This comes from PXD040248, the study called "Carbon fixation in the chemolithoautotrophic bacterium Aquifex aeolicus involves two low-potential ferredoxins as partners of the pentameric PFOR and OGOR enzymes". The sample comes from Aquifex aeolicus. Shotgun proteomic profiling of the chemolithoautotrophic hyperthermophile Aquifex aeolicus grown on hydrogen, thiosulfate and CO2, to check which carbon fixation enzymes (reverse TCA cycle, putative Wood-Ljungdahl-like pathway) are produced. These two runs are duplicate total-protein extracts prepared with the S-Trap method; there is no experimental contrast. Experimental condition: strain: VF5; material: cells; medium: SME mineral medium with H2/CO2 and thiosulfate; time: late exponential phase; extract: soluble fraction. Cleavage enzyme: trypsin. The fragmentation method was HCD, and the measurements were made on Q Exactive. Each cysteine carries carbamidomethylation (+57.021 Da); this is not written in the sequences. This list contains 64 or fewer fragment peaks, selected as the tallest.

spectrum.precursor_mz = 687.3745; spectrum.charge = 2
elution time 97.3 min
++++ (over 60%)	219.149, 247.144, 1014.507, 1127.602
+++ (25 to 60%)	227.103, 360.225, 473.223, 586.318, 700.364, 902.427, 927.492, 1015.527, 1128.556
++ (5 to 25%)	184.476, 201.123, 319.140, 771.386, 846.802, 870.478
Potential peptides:
#1 VFLSGGLNPENVK, firm, 99%
PTMs: none
Elemental formula: C62H100N16O19
Theoretical neutral mass: 1372.7351 Da
Precursor error: -0.4 ppm
Intensity explained: 79%
Backbone bonds with an ion: 8 of 12
Taxon: Aquifex aeolicus
Observed mass: 1372.734 Da
Residues the ladder does not order: V1-F2, G6-L7, P9-E10, V12-K13
Annotated peaks:
| m/z | ion |
|---|---|
| 247.144 | b2 |
| 219.149 | a2 |
| 1014.507 | b10 |
| 1127.602 | y11 |
| 927.492 | y9 |
| 586.318 | y5 |
| 1128.556 | b11 |
| 227.103 | int. PE |
| 360.225 | b3 |
| 700.364 | y6 |
| 201.123 | int. LS |
| 870.478 | y8 |